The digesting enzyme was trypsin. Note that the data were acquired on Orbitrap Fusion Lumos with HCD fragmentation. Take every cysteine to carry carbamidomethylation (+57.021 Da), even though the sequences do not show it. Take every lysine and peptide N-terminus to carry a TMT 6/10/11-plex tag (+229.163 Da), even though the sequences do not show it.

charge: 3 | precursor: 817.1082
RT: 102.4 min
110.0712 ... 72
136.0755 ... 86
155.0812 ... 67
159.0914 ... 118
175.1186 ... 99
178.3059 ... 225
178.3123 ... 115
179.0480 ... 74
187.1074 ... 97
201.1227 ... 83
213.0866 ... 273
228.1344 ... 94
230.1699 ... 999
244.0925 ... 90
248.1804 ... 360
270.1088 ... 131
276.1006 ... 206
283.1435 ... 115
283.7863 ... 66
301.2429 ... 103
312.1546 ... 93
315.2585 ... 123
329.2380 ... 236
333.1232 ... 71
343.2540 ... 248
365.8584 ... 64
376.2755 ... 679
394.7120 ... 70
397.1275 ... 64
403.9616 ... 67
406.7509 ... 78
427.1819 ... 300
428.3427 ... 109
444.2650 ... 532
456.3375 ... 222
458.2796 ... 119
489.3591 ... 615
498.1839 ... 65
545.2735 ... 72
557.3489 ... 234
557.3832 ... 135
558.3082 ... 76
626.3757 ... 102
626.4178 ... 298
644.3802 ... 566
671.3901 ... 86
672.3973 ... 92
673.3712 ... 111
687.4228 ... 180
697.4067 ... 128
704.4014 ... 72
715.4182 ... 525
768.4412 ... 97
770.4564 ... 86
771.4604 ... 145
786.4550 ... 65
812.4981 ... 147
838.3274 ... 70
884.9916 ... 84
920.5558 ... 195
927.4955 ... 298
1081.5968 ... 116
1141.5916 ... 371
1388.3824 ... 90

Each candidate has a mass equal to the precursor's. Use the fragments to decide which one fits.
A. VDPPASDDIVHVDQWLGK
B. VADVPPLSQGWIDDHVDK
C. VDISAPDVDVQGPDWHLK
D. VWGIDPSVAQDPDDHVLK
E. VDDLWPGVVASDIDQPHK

The answer is C, VDISAPDVDVQGPDWHLK. Matches (b and y ions) = 3 for A, 2 for B, 13 for C, 3 for D and 4 for E.

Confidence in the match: 0.99
Ions assigned:
230.1699  whole tag
376.2755  y1
489.3591  y2
644.3802  b4
444.2650  b2
715.4182  b5
1141.5916  b9
427.1819  int. PDVD
626.4178  y3
927.4955  b7
213.0866  int. PD
329.2380  b1
557.3489  b3
687.4228  a5
812.4981  y4
270.1088  int. GPD
697.4067  b5-18
159.0914  W immonium
1081.5968  y7
301.2429  a1
626.3757  b4-18
228.1344  int. VQ
312.1546  int. PDV
201.1227  int. IS
406.7509  y4^2+
110.0712  H immonium
155.0812  int. GP